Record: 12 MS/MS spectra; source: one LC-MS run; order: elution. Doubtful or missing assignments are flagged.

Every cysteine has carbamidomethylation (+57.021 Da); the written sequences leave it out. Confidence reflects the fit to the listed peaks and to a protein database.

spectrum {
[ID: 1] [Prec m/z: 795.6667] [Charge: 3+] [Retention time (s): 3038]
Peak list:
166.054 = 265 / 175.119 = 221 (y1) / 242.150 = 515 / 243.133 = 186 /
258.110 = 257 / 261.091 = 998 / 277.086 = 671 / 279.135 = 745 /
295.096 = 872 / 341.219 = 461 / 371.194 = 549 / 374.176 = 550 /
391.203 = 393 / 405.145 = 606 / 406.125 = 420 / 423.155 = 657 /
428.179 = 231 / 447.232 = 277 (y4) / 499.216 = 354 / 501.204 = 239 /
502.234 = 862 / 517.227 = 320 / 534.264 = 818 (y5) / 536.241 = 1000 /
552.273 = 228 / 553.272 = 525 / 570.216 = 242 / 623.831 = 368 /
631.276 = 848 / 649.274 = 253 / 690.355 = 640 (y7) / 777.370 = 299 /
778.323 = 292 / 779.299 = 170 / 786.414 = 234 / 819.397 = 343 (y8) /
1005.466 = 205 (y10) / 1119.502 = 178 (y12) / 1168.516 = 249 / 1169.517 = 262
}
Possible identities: {"GTM(ox)DDISQEEGSGGGEEGVSGSQR": "90%"}
Protein: Structural maintenance of chromosomes protein (SMC1, Q8AWB7)

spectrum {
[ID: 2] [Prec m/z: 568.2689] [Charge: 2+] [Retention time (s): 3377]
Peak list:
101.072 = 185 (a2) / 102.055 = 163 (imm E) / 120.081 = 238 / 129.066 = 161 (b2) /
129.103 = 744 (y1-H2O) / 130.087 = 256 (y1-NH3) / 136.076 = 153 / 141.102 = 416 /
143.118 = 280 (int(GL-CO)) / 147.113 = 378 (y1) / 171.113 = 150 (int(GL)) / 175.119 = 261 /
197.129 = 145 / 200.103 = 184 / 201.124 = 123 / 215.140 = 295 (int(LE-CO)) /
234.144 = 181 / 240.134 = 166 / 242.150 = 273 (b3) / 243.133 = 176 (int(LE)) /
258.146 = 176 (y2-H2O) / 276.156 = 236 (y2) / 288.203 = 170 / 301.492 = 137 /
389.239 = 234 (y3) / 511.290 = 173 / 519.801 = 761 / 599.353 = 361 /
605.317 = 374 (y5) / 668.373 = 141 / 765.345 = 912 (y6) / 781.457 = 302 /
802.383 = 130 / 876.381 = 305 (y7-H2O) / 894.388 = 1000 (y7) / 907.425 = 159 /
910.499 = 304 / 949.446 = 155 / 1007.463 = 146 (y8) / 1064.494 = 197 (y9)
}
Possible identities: {"AGLECSEIEK": "99%"}
Protein: Kalirin (KALRN, A0A8V0ZC16)

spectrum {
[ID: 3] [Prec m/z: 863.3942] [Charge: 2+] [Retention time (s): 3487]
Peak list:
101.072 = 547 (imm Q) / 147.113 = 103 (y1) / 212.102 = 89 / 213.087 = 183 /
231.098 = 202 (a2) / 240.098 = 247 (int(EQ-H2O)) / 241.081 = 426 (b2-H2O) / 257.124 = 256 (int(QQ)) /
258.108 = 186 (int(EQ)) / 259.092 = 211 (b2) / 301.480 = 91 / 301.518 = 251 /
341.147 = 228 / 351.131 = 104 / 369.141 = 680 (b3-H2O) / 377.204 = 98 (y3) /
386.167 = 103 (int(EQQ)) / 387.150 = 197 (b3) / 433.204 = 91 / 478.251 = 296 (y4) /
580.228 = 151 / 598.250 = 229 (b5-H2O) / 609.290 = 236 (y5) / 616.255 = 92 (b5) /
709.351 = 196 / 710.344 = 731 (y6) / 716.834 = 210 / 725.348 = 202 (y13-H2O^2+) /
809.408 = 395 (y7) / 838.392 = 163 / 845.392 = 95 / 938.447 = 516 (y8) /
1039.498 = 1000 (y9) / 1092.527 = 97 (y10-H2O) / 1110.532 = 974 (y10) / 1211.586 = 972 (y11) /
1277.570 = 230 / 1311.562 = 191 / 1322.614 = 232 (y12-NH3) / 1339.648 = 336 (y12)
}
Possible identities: {"EEQQTATEVTMTTEK": "99%"}
Protein: Family with sequence similarity 114 member A2 (FAM114A2, A0A8V0YB38)

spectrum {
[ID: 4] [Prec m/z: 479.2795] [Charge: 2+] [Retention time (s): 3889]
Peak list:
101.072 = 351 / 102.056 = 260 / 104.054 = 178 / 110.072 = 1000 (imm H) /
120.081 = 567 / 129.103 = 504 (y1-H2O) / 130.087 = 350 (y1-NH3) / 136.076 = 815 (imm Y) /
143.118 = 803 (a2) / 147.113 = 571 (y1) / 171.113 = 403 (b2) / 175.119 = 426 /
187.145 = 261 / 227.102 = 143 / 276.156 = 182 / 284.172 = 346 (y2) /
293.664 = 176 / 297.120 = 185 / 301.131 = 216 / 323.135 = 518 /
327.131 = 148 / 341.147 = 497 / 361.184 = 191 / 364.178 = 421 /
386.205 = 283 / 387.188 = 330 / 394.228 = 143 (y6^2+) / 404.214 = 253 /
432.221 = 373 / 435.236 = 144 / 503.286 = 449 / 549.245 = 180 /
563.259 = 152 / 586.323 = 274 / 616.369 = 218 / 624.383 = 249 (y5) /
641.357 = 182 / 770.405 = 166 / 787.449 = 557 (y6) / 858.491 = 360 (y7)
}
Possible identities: {"VAYNILHK": "95%"}

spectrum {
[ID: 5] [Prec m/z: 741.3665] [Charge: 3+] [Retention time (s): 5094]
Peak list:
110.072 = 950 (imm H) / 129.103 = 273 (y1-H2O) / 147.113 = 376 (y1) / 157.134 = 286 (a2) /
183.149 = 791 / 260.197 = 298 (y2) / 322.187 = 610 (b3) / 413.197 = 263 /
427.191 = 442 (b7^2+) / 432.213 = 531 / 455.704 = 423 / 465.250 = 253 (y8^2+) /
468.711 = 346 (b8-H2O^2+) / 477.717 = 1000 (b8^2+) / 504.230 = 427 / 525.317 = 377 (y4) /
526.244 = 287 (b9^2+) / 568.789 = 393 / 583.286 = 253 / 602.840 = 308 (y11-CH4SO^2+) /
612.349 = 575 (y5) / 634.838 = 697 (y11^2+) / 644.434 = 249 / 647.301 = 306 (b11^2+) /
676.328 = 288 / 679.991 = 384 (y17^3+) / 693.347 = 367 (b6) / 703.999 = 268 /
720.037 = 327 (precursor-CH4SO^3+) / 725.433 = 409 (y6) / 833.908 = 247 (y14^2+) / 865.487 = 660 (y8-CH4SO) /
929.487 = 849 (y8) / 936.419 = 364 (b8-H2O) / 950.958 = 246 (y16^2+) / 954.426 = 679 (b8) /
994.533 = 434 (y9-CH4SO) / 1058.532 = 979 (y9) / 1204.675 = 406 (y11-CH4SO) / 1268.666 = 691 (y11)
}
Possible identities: {"IAHSFHCTPIEGM(ox)LSHQLK": "99%"}
Protein: Proliferation-associated protein 2G4 (PA2G4, A0A1D5P7C6)

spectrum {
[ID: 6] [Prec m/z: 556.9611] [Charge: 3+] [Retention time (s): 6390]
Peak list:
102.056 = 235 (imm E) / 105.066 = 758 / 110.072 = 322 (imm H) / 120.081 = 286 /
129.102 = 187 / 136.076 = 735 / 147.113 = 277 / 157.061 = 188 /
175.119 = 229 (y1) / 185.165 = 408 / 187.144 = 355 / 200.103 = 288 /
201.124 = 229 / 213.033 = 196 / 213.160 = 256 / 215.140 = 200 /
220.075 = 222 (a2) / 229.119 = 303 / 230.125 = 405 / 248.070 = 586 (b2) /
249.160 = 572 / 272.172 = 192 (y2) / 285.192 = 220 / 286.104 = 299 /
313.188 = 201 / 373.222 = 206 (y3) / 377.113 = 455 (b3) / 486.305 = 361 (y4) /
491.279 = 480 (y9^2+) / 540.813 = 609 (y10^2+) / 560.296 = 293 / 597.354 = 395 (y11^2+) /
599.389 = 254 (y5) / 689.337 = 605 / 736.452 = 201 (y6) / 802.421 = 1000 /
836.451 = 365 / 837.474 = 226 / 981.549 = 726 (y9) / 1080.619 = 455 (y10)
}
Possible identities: {"SCEVIVGSTHILTPR": "99%"}
Probably mixed in: AGAILEAWQR, 2+, precursor 557.80. Ions: b3 (200.103); b4 (313.188); y4 (560.296); y5 (689.337); y6 (802.421)

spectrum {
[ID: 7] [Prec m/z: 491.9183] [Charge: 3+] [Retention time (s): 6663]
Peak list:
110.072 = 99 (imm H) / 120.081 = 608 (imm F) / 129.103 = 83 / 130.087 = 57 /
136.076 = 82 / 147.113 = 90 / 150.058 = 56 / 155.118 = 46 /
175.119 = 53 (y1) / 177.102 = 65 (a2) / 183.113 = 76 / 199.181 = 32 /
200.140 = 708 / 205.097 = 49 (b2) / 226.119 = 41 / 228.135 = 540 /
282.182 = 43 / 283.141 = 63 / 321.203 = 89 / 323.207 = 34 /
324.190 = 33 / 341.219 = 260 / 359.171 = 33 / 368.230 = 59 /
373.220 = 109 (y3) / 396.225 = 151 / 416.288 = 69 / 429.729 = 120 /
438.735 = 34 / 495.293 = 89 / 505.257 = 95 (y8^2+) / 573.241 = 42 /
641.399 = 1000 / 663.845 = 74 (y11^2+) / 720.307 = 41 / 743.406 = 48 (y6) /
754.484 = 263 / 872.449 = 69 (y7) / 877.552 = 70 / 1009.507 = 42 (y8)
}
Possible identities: {"FGFLHEQELPTR": "90%"}

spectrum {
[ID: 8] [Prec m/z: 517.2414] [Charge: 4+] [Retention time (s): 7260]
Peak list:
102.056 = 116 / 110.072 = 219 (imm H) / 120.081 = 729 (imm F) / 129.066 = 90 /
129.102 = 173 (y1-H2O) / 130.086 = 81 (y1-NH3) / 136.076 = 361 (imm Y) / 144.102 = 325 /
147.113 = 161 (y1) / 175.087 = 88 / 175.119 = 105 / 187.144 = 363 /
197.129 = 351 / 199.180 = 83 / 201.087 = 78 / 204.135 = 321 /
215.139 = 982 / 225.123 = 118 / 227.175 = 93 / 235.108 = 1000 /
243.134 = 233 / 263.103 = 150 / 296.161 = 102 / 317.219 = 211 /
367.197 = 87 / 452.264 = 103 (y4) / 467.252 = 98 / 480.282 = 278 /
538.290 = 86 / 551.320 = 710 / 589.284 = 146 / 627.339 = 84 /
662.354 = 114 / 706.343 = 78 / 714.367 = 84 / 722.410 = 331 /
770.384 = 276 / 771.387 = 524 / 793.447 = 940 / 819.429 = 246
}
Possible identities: {"YSDTFNDTSIHWFPAHK": "60%"}

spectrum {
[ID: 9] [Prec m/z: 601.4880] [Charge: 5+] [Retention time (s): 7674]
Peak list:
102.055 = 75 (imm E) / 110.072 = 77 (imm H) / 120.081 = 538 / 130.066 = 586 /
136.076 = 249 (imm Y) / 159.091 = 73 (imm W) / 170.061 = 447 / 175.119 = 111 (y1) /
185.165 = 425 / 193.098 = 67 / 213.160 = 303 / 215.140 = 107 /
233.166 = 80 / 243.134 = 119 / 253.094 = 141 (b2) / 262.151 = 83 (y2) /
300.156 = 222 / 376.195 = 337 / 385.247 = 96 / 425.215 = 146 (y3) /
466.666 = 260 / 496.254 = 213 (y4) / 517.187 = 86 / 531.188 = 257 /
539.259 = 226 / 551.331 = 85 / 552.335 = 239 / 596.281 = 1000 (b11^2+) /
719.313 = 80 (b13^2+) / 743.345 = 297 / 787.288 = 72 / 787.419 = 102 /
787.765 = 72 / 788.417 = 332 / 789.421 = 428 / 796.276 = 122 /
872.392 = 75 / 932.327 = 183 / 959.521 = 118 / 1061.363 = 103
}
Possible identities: {"DHLTAATHWASMDPGVVHPELNGAAYSR": "90%"}
Protein: C-terminal binding protein 1 (CTBP1, A0A8V0YVU5)

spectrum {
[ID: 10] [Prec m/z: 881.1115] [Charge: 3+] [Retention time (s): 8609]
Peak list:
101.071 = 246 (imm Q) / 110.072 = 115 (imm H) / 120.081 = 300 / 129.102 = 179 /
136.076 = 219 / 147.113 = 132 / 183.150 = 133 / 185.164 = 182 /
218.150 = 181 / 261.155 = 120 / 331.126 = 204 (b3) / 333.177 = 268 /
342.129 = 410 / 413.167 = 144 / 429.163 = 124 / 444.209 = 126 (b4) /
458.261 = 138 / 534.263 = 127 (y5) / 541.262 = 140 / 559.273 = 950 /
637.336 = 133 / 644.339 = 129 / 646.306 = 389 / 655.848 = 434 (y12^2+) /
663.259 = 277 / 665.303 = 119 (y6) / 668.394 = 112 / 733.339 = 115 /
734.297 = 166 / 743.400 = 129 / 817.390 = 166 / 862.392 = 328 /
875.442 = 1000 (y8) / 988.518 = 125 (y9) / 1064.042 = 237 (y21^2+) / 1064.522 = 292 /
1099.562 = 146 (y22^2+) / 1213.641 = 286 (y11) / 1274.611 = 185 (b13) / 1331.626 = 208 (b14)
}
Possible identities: {"DSQIAPGHGNSPIGPPQLPIMGSSQR": "90%"}

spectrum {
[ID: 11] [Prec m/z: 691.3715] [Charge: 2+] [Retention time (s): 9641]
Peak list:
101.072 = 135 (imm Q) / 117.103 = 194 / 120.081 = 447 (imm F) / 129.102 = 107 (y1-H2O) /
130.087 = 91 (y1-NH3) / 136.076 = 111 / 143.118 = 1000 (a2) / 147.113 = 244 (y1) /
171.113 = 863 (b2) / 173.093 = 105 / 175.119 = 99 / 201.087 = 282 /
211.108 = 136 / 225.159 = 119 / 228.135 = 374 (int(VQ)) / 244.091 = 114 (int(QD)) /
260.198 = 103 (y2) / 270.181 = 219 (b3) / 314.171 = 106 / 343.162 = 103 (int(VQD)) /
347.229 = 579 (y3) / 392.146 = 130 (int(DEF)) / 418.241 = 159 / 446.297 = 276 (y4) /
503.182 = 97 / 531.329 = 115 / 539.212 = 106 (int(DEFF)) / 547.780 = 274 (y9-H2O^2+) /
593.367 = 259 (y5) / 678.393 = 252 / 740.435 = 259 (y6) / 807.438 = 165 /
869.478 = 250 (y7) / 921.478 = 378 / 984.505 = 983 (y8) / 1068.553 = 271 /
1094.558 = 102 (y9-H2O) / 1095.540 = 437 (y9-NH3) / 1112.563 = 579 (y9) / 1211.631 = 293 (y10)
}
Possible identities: {"GIVQDEFFVSLK": "99%"}
Protein: Leucyl-cystinyl aminopeptidase (LNPEP, A0A8V0YL83)
Probably mixed in: EALFNEFITAAR, 2+, precursor 691.36. Ions: y1 (175.119); b2 (201.087); b3 (314.171); y4 (418.241); y5 (531.329); y6 (678.393); y7 (807.438); y8 (921.478); y9 (1068.553)

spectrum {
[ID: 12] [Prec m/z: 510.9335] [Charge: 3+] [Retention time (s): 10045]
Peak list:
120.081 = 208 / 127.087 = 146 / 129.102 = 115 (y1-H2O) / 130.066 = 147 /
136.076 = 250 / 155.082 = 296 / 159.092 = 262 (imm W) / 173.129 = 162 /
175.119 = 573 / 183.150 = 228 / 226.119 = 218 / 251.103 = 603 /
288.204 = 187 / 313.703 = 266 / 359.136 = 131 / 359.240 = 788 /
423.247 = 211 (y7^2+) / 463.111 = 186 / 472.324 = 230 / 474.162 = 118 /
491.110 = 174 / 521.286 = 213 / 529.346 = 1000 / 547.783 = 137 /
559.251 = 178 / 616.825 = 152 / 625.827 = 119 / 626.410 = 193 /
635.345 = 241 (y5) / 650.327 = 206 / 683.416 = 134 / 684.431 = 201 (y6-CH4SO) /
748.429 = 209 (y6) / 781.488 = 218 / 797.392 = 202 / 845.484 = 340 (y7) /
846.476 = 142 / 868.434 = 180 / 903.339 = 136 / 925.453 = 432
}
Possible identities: {"LDDGWVPLEVM(ox)IK": "90%"}

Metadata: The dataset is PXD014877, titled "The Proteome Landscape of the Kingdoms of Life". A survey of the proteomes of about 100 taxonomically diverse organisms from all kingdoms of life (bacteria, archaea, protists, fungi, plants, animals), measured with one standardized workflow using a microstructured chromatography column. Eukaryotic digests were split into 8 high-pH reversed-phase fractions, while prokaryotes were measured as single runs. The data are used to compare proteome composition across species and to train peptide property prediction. Sample conditions: organism: Gallus gallus; fraction: high-pH fraction 7. Enzymatic digestion was performed using trypsin. Acquisition: HCD on Q Exactive.